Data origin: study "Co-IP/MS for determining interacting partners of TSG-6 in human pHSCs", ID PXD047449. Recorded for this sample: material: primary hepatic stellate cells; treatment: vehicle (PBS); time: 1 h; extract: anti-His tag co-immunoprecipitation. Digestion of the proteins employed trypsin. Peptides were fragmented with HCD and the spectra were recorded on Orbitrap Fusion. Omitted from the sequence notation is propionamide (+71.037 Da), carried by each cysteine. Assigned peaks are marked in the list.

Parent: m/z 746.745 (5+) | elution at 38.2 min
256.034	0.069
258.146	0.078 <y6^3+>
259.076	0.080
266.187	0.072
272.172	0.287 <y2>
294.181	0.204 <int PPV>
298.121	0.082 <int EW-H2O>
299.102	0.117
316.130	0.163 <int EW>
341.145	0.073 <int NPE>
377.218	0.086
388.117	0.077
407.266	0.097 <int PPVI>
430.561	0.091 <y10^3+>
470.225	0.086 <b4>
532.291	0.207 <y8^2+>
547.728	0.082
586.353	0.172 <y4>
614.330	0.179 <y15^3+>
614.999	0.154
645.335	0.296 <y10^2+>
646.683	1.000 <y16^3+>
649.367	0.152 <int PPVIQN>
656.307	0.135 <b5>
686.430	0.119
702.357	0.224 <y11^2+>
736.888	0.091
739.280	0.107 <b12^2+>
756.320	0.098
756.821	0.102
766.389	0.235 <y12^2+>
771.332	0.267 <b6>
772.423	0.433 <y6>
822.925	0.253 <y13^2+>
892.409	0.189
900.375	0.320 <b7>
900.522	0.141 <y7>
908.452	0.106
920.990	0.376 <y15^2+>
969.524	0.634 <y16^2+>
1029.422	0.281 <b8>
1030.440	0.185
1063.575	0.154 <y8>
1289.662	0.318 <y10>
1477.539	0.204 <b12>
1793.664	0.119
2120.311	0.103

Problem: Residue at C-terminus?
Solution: Arginine, R.

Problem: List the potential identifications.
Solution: KPEDWDEEM(ox)DGEWEPPVIQNPEYKGEWKPR (confidence 99%)

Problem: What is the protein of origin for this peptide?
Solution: Calreticulin (CALR, P27797), residues 249 to 278.

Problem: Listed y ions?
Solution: y2, y4, y6, y7, y8, y10, y11, y12, y13, y15 and y16.

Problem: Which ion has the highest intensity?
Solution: The peak at m/z 646.683 comes from y16^3+, that is, the last 16 residues (PPVIQNPEYKGEWKPR), charge 3+.

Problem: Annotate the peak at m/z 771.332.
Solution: The ion b6 accounts for m/z 771.332: the first 6 residues (KPEDWD), charge 1+.